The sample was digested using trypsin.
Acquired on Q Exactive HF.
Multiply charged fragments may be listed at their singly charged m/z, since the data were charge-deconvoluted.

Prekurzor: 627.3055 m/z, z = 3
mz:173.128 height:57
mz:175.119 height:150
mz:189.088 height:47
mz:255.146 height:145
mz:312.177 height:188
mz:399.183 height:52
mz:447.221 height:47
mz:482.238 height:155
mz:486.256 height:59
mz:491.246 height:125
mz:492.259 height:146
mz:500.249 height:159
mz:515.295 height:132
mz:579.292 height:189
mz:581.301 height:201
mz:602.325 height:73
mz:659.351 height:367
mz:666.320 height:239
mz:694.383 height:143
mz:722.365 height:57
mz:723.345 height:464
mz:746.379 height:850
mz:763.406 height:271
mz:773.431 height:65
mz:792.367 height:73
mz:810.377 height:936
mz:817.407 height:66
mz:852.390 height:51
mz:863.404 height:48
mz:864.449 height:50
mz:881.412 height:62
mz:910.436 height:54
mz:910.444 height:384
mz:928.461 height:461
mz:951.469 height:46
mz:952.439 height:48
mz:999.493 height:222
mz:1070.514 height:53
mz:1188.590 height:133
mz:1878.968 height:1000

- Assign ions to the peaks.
  175.12 -> y1+ +R | 492.26 -> y4+ +GM(+15.99)L | 579.29 -> y5+ +S | 666.32 -> y6+ +S | 723.35 -> y7+ +G | 810.38 -> y8+ +S | 881.41 -> y9+ +A | 952.44 -> y10+ +A | 189.09 -> b2+ +ST | 482.24 -> b5+ +GVH | 581.30 -> b6+ +V | 694.38 -> b7+ +L | 928.46 -> b9+ +SM(+15.99) | 999.49 -> b10+ +A | 500.25 -> b10++ | 1070.51 -> b11+ +A | 515.30 -> y5-CH4SO+ | 602.33 -> y6-CH4SO+ | 659.35 -> y7-CH4SO+ | 746.38 -> y8-CH4SO+ | 792.37 -> y8-H2O+ | 863.40 -> y9-H2O+ | 763.41 -> b8-H2O+ | 910.44 -> b9-H2O+ | 491.25 -> b10-H2O++

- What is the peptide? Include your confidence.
  STGVHVLSM(+15.99)AASGSSGM(+15.99)LR (confident)

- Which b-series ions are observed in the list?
  b2, b5, b6, b7, b9, b10 and b11.

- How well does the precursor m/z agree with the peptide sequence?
  Theoretical m/z 627.3049; mass error +1.0 ppm.

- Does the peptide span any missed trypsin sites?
  Missed sites: 0.

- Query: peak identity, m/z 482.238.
  At m/z 482.238 the ion is b5+, which denotes the first 5 residues (STGVH), charge 1+.